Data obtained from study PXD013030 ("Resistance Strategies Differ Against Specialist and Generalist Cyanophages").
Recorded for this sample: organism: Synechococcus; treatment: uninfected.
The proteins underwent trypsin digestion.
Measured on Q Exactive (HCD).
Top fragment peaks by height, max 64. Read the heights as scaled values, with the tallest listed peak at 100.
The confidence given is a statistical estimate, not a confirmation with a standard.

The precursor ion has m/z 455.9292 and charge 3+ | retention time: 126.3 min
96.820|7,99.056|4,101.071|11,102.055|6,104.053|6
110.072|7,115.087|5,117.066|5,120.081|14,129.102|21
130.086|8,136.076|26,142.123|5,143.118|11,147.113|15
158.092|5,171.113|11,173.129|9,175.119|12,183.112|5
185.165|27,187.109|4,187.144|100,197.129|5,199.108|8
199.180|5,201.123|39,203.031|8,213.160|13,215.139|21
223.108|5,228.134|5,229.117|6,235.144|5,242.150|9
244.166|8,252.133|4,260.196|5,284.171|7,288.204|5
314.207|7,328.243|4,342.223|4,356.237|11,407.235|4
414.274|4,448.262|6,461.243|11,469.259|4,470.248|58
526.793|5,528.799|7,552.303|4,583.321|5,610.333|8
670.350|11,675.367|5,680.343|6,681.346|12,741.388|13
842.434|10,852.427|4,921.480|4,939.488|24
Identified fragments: 147.113 y1; 284.171 y2; 583.321 y5; 670.350 y6; 741.388 y7; 842.434 y8; 939.488 y9; 470.248 y9^2; 526.793 y10^2; 215.139 b2; 314.207 b3; 610.333 b12^2; 129.102 y1-H2O; 130.086 y1-NH3; 921.480 y9-H2O; 461.243 y9-H2O^2; 197.129 b2-H2O; 187.144 a2; 143.118 int GL-CO; 171.113 int GL; 185.165 int IV-CO; 199.108 int PT; 213.160 int IV; 102.055 immonium E; 110.072 immonium H
Proposed sequence: TIVLPTASGLEHK
Conf.: almost certain
Theoretical neutral mass: 1364.7664 Da | Mass error: -0.4 ppm | Intensity explained: 58% | Backbone bonds with an ion: 9 of 12 | Residues whose order the peaks leave open: T1-I2, G9-E11